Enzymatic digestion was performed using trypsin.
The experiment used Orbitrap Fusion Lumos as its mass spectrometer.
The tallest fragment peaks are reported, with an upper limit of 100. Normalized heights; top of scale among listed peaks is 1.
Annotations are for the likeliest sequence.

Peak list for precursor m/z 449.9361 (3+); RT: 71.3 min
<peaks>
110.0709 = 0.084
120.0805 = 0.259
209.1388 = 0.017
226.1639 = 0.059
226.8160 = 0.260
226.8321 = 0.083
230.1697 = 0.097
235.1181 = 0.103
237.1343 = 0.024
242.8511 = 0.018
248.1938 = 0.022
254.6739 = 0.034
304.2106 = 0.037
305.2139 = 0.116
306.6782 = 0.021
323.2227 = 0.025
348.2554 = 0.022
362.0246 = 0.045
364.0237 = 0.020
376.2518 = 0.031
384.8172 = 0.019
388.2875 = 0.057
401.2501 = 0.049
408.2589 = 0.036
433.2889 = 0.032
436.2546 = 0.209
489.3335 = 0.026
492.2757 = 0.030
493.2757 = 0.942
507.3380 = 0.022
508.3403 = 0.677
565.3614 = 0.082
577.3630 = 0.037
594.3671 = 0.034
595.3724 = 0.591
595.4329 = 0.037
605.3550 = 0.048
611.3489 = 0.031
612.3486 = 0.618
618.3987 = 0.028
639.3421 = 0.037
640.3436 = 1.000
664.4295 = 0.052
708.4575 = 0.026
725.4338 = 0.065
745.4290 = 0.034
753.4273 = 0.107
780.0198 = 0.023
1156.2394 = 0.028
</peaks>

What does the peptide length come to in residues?
It contains 7 residues.

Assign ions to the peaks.
120.08 [immonium F]; 226.16 [y1++]; 254.67 [y2++]; 305.21 [cleaved tag]; 408.26 [a1+]; 436.25 [b1+]; 493.28 [b2+]; 508.34 [y2+]; 577.36 [y3-H2O+]; 595.37 [y3+]; 612.35 [a3+]; 640.34 [b3+]; 708.46 [y4+]; 725.43 [a4+]; 753.43 [b4+]

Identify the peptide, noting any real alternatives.
(+304.21)-MGFLSGK(+304.21)
Estimated confidence: 0.99
Alternatives: none